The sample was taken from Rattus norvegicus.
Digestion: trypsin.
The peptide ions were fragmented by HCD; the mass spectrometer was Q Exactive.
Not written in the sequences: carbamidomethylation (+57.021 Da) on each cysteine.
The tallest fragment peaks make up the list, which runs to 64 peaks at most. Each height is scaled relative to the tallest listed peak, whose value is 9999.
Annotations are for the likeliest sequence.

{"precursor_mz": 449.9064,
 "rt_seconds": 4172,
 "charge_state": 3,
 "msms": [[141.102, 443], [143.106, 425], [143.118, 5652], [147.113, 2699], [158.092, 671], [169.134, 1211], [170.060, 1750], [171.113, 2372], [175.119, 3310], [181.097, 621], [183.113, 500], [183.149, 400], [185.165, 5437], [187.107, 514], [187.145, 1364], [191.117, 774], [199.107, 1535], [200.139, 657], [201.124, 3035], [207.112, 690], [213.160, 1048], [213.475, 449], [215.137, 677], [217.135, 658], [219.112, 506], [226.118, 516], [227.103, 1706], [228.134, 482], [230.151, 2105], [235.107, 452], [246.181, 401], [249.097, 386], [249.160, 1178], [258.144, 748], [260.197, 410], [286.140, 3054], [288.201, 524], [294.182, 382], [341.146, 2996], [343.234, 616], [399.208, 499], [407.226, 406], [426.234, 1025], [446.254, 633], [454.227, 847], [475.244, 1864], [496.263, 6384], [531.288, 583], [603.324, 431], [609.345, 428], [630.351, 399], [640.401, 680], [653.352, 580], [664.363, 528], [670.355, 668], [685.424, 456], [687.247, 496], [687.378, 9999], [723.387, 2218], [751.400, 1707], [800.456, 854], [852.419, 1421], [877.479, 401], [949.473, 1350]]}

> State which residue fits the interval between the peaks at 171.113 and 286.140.
That is a gap of 115.027, so it matches aspartate (D) (residue mass 115.027).

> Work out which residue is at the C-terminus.
Arginine (R)

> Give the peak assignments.
y1 +R (175.119); y3 +HS (399.208); y4 +P (496.263); y5 +I (609.345); y6 +N (723.387); y7 +E (852.419); y8 +P (949.473); y8²⁺ (475.244); b2 +AV (171.113); b3 +D (286.140); y1-NH3 (158.092); a2 (143.118); a3 (258.144); PEN internal (341.146); IPEN internal (454.227)

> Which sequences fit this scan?
AVDIPENIPHSR (99%)
Likely interfering peptide: VIGVENLR/2 at m/z 450.27, with b2 (213.160); y2 (288.201); y4 (531.288); y5 (630.351); y6 (687.378); y7 (800.456)